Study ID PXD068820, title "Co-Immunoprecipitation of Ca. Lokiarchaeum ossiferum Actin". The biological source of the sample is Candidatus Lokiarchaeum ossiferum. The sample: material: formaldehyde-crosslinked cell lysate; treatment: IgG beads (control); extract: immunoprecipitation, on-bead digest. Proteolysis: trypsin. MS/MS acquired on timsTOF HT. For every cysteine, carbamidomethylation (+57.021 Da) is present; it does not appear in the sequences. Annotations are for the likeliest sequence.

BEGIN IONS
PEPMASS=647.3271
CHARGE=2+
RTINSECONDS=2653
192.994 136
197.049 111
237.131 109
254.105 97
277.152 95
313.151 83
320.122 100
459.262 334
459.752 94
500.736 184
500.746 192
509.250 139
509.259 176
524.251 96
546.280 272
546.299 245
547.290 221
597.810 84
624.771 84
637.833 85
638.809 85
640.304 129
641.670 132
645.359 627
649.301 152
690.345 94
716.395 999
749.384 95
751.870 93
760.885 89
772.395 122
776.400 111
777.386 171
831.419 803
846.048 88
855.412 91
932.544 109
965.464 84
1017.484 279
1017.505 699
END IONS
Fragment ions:
y_4: 459.26
y_5: 546.28
y_6: 645.36
y_7: 716.40
y_8: 831.42
y_9: 1017.51
y_9^2+: 509.25
b_2: 277.15
b_5: 649.30
y_9-NH3^2+: 500.74
p-NH3^2+: 638.81
PNT internal: 313.15
Possible peptides:
#1 YLWDAVSPNTK 99%
PTMs: none | Molecular formula: C60H88N14O18 | Calculated monoisotopic mass: 1292.6401 Da | Error: -0.4 ppm | Bonds covered: 6 of 10 | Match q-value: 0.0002 | Protein: Tungsten-containing aldehyde ferredoxin oxidoreductase (NEF87_000081, A0ABY6HJT9) | Position in protein: 64-74 | Residues the ladder does not order: Y1-L2, P8-K11